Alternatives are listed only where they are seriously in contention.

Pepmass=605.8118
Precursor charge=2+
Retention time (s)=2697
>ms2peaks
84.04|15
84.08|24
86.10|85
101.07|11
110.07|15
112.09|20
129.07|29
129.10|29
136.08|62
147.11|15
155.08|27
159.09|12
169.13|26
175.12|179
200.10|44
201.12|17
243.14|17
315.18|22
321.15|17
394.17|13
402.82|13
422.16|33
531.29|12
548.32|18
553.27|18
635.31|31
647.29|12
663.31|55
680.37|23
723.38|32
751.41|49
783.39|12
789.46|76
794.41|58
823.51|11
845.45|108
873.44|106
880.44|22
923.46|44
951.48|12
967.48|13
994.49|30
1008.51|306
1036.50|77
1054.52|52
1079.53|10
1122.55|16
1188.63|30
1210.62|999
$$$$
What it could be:
1) AGAAEAGLPLYR, carrying a sodium ion in place of a proton (+21.982 Da) at an undetermined site (90%)
Protein match: Enolase (ENO, Q27877); Residues: 121-132
Identified fragments:
m/z 175.12: y1
m/z 548.32: y4
m/z 789.46: y7
m/z 129.07: b2
m/z 200.10: b3
m/z 422.16: b5
m/z 663.31: b8
m/z 873.44: b10
m/z 1036.50: b11
m/z 321.15: y2-NH3
m/z 531.29: y4-NH3
m/z 923.46: y8-NH3
m/z 994.49: y9-NH3
m/z 1122.55: y11-NH3
m/z 101.07: a2
m/z 394.17: a5
m/z 635.31: a8
m/z 845.45: a10
m/z 1008.51: a11
m/z 1210.62: prec
m/z 86.10: imm(L/I)
m/z 112.09: imm(R-NH3)
m/z 136.08: imm(Y)

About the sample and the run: This sample is of Schistosoma mansoni origin. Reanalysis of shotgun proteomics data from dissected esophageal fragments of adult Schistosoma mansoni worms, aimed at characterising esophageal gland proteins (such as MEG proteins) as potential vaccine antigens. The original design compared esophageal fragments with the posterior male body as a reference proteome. The sample: material: esophageal fragment of adult worm; time: adult, 45 days after mouse infection. Proteins were digested with trypsin. The mass spectrometer used for acquisition was Q Exactive HF.